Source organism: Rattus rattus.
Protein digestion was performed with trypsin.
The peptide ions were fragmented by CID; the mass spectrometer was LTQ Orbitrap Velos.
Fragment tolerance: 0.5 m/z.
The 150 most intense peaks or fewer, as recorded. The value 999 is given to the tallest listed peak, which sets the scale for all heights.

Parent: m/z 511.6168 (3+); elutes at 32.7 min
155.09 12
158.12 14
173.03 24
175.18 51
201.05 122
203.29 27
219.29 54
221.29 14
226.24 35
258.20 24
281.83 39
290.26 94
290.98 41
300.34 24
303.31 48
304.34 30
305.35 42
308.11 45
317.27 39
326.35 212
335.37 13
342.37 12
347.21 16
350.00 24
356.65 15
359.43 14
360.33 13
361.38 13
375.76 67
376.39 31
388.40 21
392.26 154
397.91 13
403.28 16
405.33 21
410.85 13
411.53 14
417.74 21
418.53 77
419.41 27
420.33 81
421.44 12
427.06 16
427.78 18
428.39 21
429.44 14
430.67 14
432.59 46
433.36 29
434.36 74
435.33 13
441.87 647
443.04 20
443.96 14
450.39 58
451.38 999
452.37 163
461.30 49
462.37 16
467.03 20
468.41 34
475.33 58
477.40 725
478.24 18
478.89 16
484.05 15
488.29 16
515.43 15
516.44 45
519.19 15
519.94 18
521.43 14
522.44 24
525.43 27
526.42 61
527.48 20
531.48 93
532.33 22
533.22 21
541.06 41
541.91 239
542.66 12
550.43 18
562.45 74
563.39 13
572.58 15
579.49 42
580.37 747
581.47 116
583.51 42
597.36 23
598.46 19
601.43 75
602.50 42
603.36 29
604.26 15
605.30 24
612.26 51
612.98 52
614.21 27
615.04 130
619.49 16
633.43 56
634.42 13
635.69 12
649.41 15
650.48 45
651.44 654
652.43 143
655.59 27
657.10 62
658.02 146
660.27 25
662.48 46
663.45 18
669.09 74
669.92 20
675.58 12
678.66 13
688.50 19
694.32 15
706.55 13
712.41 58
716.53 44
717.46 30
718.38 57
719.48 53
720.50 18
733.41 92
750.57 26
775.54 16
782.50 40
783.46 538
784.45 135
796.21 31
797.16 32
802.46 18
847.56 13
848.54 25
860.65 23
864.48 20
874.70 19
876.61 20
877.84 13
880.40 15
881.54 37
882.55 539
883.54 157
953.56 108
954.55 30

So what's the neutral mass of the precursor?
M = (m/z − 1.00728) × 3 = 1531.829 Da.

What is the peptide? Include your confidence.
[+304.2054]-EYDAVAEK[+304.2054]
Confidence: high

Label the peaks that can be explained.
326.35 is y3++; 375.76 is y4++; 392.26 is b4++; 441.87 is b5++; 451.38 is y1+; 452.37 is y1+ isotope; 477.40 is b6++; 562.45 is y2-H2O+; 563.39 is y2-H2O+ isotope; 580.37 is y2+; 581.47 is y2+ isotope; 597.36 is b2+; 633.43 is y3-H2O+; 634.42 is y3-H2O+ isotope; 651.44 is y3+; 652.43 is y3+ isotope; 712.41 is b3+; 750.57 is y4+; 783.46 is b4+; 784.45 is b4+ isotope; 882.55 is b5+; 883.54 is b5+ isotope; 953.56 is b6+; 954.55 is b6+ isotope

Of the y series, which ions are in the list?
y1, y2, y3 and y4.